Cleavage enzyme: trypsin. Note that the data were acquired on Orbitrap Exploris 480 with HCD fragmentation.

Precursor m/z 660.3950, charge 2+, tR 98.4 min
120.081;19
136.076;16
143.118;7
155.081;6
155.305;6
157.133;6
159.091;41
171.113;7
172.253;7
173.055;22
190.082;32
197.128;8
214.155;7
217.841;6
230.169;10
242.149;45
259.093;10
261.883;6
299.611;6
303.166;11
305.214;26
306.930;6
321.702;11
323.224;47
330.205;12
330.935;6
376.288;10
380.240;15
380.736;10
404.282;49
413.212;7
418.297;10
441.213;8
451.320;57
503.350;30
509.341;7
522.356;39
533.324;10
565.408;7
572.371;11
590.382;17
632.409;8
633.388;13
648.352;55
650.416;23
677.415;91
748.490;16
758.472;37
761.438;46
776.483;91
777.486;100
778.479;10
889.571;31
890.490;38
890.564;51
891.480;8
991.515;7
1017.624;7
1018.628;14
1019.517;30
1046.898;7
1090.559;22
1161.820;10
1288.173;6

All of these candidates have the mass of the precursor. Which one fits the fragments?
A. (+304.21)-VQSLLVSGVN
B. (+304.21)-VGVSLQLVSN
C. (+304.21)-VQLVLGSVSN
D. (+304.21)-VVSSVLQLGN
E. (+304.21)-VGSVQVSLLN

The answer is (+304.21)-VVSSVLQLGN, option D. The counts of b and y ions that match are 1 for A, 1 for B, 1 for C, 9 for D and 1 for E.

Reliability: confident
Peak labels: b5 776.48; b4 677.42; b1 404.28; b5-H2O 758.47; y2 190.08; b6 889.57; b2 503.35; tag ion 305.21; y2-NH3 173.06; b3 590.38; a5 748.49; b3-H2O 572.37; y3 303.17; a1 376.29; b7 1017.62; y4-H2O 413.21